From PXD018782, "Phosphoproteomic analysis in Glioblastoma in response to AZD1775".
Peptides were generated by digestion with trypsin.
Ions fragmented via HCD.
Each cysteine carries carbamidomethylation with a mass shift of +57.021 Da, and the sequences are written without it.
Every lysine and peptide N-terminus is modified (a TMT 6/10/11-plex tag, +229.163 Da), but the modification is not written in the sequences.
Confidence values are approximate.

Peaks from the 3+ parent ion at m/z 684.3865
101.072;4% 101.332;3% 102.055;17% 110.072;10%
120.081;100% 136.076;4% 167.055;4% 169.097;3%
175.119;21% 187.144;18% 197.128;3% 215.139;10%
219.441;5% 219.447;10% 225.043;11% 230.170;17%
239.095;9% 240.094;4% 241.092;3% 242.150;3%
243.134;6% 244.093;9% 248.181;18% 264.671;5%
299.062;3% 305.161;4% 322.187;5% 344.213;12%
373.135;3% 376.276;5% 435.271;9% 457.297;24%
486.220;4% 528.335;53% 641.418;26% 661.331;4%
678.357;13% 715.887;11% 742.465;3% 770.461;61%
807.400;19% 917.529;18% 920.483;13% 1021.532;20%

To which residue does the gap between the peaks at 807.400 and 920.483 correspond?
The peaks are 113.083 apart, matching leucine or isoleucine (L/I) with residue mass 113.084.

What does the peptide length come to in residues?
15 residues long.

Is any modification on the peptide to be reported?
Nope.

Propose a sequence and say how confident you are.
NIAIEFLTLENEIFR (confidence 99%)

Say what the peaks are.
175.119 y(1) +R
322.187 y(2) +F
435.271 y(3) +I
678.357 y(5) +NE
807.400 y(6) +E
920.483 y(7) +L
1021.532 y(8) +T
344.213 b(1) +N
457.297 b(2) +I
528.335 b(3) +A
641.418 b(4) +I
770.461 b(5) +E
917.529 b(6) +F
305.161 y(2)-NH3
661.331 y(5)-NH3
742.465 a(5)
187.144 internal LT-CO
197.128 internal LT-H2O
215.139 internal LT
243.134 internal IE
244.093 internal EN
373.135 internal ENE
486.220 internal LENE
102.055 immonium E
120.081 immonium F
230.170 intact tag

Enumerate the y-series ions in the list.
y1, y2, y3, y5, y6, y7 and y8.

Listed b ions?
b1, b2, b3, b4, b5 and b6.